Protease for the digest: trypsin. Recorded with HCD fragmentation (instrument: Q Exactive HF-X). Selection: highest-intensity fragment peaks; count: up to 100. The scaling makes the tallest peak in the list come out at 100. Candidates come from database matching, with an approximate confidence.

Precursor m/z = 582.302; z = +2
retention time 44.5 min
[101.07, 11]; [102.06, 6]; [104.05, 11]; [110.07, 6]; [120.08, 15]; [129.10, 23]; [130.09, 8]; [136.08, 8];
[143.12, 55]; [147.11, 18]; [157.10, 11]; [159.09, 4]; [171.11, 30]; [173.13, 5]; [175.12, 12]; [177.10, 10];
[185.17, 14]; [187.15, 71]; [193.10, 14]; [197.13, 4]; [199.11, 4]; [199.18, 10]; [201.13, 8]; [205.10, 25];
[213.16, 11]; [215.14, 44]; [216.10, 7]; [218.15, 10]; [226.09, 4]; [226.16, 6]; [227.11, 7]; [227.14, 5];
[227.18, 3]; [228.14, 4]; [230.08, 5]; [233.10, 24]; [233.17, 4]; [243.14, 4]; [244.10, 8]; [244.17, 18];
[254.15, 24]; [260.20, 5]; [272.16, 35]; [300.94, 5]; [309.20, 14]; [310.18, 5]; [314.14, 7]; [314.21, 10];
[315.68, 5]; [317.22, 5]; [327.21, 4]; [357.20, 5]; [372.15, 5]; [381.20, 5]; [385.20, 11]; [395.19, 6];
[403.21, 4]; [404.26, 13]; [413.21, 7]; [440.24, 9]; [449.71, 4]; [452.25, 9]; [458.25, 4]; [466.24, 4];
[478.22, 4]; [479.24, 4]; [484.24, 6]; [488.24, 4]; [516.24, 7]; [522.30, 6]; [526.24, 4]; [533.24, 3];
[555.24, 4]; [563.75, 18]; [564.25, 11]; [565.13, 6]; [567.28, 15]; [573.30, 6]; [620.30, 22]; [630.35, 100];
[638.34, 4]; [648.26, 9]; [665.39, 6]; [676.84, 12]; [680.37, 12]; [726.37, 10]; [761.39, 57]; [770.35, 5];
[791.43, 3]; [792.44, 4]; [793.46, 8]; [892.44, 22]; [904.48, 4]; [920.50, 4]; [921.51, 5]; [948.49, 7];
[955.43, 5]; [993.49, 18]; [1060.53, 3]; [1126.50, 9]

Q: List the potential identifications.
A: GLTMMPESVAK
Confidence: 0.99

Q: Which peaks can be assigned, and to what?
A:
147.11 → y1
218.15 → y2
317.22 → y3
404.26 → y4
630.35 → y6
315.68 → y6(2+)
761.39 → y7
381.20 → y7(2+)
892.44 → y8
993.49 → y9
171.11 → b2
272.16 → b3
403.21 → b4
129.10 → y1-H2O
130.09 → y1-NH3
201.13 → y2-NH3
488.24 → y9-H2O(2+)
254.15 → b3-H2O
385.20 → b4-H2O
516.24 → b5-H2O
143.12 → a2
244.17 → a3
573.30 → precursor-H2O(2+)
187.15 → internal LT-CO
197.13 → internal LT-H2O
199.11 → internal PE-CO
205.10 → internal TM-CO
215.14 → internal LT
227.11 → internal PE
233.10 → internal TM
314.14 → internal PES
413.21 → internal PESV
484.24 → internal PESVA
102.06 → imm E
104.05 → imm M

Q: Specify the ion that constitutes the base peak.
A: The signal at m/z 630.35 corresponds to y6, namely the last 6 residues (PESVAK), charge 1+.